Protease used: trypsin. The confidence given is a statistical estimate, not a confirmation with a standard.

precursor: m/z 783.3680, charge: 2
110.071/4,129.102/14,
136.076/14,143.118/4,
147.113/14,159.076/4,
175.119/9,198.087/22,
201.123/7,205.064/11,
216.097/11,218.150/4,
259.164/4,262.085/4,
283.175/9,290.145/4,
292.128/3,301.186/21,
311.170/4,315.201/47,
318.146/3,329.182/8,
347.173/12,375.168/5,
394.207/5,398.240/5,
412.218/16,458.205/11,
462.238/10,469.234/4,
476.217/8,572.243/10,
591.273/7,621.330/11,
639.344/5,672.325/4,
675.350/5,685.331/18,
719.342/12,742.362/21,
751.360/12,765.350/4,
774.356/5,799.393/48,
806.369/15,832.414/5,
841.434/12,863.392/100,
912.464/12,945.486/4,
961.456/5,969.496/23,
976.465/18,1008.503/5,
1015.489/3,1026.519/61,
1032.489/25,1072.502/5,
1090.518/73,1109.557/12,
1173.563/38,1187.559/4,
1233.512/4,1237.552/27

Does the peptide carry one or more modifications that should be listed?
Affirmative: oxidation on M5 and oxidation on M13.

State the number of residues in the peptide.
The peptide has 16 residues.

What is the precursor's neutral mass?
Neutral mass: 1564.721 Da; formula: (m/z − 1.00728) × 2.

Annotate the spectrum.
147.113: y1 +K | 218.150: y2 +A | 315.201: y3 +P | 462.238: y4 +M[Oxidation] | 719.342: y6 +QE | 806.369: y7 +S | 863.392: y8 +G | 1090.518: y11 +GGI | 1237.552: y12 +M[Oxidation] | 159.076: b2 +GT | 216.097: b3 +G | 329.182: b4 +L | 476.217: b5 +M[Oxidation] | 129.102: y1-H2O | 201.123: y2-NH3 | 398.240: y4-CH4SO | 799.393: y8-CH4SO | 969.496: y10-CH4SO | 1015.489: y10-H2O | 1026.519: y11-CH4SO | 1072.502: y11-H2O | 1173.563: y12-CH4SO | 198.087: b3-H2O | 311.170: b4-H2O | 412.218: b5-CH4SO | 458.205: b5-H2O | 572.243: b7-H2O | 639.344: b8-CH4SO | 685.331: b8-H2O | 1233.512: b13-H2O | 301.186: a4 | 774.356: precursor-H2O++ | 205.064: int(M[Oxidation]G) | 262.085: int(M[Oxidation]GG) | 318.146: int(GLM[Oxidation]) | 375.168: int(GLM[Oxidation]G)

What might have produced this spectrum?
GTGLM[Oxidation]GGIGSQEM[Oxidation]PAK
Certainty: confident, 99%
Other candidates: none

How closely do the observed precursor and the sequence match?
Theory gives m/z 783.3685; the error is then -0.7 ppm.

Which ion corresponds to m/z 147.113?
Assignment for m/z 147.113: y1, i.e. the last residue (K), charge 1+.

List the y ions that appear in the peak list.
y1, y2, y3, y4, y6, y7, y8, y11 and y12.

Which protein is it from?
Attractin/MKLN-like beta-propeller domain-containing protein (SMACR_08932, A0A8S8ZS68), residues 609 to 624.